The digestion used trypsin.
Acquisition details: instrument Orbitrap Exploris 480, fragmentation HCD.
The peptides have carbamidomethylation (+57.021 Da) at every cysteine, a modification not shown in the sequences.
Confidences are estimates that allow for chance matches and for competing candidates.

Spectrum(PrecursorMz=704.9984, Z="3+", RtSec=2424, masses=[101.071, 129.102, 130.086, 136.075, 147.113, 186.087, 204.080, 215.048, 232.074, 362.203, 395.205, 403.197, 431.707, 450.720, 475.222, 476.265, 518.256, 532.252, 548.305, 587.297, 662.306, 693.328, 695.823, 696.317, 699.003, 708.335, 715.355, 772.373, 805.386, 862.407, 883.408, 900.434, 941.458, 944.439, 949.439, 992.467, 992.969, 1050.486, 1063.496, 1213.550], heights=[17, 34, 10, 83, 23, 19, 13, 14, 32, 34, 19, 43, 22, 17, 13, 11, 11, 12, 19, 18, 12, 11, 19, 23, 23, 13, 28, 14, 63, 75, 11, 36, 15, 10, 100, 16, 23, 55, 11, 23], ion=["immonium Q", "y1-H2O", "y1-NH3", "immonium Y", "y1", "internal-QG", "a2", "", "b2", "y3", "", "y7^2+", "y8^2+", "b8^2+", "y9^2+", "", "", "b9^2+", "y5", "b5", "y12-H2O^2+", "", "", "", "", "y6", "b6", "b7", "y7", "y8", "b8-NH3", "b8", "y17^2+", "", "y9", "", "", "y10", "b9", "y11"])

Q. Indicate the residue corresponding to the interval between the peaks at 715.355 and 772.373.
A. The residue matching the gap of 57.018 is glycine (G), residue mass 57.021.

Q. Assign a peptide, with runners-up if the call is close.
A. ACNKLQGQYTSGPCSVSQK, 99%